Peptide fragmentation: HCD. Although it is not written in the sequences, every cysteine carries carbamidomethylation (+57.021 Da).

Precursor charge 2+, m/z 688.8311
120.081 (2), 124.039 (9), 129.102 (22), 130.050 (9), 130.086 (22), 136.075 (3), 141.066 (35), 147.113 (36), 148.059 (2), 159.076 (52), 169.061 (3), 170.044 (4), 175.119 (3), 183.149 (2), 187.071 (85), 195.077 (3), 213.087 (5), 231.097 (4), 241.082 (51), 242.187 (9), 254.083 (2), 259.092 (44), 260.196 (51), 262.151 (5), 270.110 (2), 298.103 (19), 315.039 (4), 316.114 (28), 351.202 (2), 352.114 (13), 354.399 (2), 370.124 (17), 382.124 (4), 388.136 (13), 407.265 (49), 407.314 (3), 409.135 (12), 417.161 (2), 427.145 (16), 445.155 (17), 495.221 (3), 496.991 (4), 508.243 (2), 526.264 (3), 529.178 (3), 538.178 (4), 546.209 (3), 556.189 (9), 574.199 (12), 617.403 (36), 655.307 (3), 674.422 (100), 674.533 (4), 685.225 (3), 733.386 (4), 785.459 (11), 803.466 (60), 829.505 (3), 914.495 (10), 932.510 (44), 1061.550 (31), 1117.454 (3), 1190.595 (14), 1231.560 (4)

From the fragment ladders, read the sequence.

Precursor m/z 688.8311 at 2+ works out to 1375.648 Da neutral mass.

y series, read from the C-terminus, beginning at water plus a proton (19.018):
y1 147.113: +128.095 = K
y2 260.196: +113.083 = L/I
y3 407.265: +147.069 = F
y5 617.403: +210.138 = a gap that may be L/I + P (this step gives no order)
y6 674.422: +57.019 = G
y7 803.466: +129.044 = E
y8 932.510: +129.044 = E
y9 1061.550: +129.040 = E
y10 1190.595: +129.045 = E
Difference between MH+ and the last y ion: 186.06 = a gap that may be W, or A + D, or E + G (this step gives no order)

Start at 1.007 (a proton) and follow the b series from the N-terminus:
b(n) 187.071: +186.064 = a gap that may be W, or A + D, or E + G (this step gives no order)
b(n) 316.114: +129.043 = E
b(n) 445.155: +129.041 = E
b(n) 574.199: +129.044 = E

Reading, N- to C-terminus: [gap 186.064]EEEEG[gap 210.138]FLK (unresolved stretches are given as masses). Read L as L or I.

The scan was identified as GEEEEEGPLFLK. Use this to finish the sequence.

186.064 Da is GE, whose residues add up to 186.064.
210.138 Da is PL, whose residues add up to 210.137.
Peptide mass: 1375.651 Da (calculated).

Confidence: secure, 99%
Annotated peaks: 674.422 = y6 | 187.071 = b2 | 803.466 = y7 | 159.076 = a2 | 260.196 = y2 | 241.082 = internal-EE-H2O | 407.265 = y3 | 932.510 = y8 | 259.092 = internal-EE | 147.113 = y1 | 617.403 = y5 | 1061.550 = y9 | 316.114 = b3 | 130.086 = y1-NH3 | 129.102 = y1-H2O | 298.103 = b3-H2O | 370.124 = internal-EEE-H2O | 445.155 = b4 | 427.145 = b4-H2O | 1190.595 = y10 | 388.136 = internal-EEE | 574.199 = b5 | 785.459 = y7-H2O | 914.495 = y8-H2O | 556.189 = b5-H2O | 242.187 = y2-H2O | 231.097 = internal-EE-CO | 169.061 = b2-H2O | 685.225 = b6-H2O | 417.161 = a4 | 120.081 = immonium F